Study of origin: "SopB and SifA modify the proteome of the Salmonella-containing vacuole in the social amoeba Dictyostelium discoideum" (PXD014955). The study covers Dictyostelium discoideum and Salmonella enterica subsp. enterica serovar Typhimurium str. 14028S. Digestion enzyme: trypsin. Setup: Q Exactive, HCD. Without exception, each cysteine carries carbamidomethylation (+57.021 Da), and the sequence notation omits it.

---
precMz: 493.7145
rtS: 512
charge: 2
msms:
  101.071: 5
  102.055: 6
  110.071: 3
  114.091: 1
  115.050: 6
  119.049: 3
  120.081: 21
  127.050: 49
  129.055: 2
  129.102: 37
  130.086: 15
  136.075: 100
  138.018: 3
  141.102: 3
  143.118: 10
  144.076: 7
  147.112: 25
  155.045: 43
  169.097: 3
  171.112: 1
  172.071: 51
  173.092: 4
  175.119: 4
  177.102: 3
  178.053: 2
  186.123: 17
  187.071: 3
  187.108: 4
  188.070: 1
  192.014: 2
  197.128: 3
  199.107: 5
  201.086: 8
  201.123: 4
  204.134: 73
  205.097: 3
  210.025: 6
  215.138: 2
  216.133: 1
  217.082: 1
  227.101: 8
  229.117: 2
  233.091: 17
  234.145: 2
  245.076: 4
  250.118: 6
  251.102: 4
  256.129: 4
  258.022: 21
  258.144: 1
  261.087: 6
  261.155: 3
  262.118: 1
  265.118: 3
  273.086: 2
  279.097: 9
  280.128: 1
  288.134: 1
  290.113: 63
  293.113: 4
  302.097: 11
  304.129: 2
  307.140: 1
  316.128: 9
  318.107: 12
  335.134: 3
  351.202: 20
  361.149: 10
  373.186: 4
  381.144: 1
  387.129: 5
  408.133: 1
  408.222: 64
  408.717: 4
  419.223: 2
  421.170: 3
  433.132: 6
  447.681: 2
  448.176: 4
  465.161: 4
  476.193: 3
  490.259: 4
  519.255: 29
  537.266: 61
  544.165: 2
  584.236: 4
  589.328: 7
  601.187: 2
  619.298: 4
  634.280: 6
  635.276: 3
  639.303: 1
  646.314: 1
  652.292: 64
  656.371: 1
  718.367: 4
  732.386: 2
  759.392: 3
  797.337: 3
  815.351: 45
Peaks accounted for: y1 +K (147.112), y2 +G (204.134), y3 +F (351.202), y4 +G (408.222), y5 +E (537.266), y6 +D (652.292), y7 +Y (815.351), b2 +GN (172.071), b3 +Y (335.134), y1-H2O (129.102), y1-NH3 (130.086), y2-H2O (186.123), y2-NH3 (187.108), y5-H2O (519.255), y6-H2O (634.280), y7-H2O (797.337), b2-NH3 (155.045), b3-NH3 (318.107), b4-NH3 (433.132), a2 (144.076), a3 (307.140), int(GF-CO) (177.102), int(EG) (187.071), int(GF) (205.097), int(DE-CO) (217.082), int(DE) (245.076), int(YD-CO) (251.102), int(GFG) (262.118), int(YD) (279.097), int(DEG) (302.097), int(YDEG) (465.161), imm. E (102.055), imm. F (120.081), imm. Y (136.075)
Best match: GNYDEGFGK (confident, 99%)
Modifications: none
Calculated mass: 985.4141 Da
Precursor error: +0.3 ppm
Neutral mass: 985.414 Da
Residues whose order the peaks leave open: G1-N2